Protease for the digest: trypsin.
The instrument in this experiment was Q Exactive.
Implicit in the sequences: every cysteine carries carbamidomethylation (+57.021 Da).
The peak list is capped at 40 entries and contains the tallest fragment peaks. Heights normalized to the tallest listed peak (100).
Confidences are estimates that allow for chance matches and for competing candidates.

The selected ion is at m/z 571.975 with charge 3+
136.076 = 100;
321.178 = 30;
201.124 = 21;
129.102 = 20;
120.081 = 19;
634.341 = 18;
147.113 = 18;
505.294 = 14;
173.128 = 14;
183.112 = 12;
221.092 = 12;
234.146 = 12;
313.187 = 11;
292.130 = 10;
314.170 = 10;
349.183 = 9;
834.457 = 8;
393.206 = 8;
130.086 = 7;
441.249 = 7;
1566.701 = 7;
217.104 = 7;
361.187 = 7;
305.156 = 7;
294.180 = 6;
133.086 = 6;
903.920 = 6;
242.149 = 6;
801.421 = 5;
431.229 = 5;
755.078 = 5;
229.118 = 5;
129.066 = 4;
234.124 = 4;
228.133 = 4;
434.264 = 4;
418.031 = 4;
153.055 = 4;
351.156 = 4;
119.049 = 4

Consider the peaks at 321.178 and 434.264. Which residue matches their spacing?
Observed difference: 113.086. Matching residue: leucine or isoleucine (L/I). Residue mass: 113.084.

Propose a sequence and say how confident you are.
YGALQALYSIEALSSK (confidence 0.99)

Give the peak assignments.
- GA internal, 129.066
- y1-H2O, 129.102
- y1-NH3, 130.086
- Imm-Y, 136.076
- y1, 147.113
- SI-CO internal, 173.128
- SI-H2O internal, 183.112
- SI internal, 201.124
- b2, 221.092
- y2, 234.146
- LQ internal, 242.149
- b3, 292.130
- ALQ internal, 313.187
- IEA internal, 314.170
- y3, 321.178
- y4, 434.264
- y5, 505.294
- y6, 634.341
- y8, 834.457

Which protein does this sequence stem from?
Transporter, major facilitator family protein (TPHV1_70039, A0A0B7H2I4, Treponema phagedenis), residues 514 to 529; it is shared, with other genes numbering 1.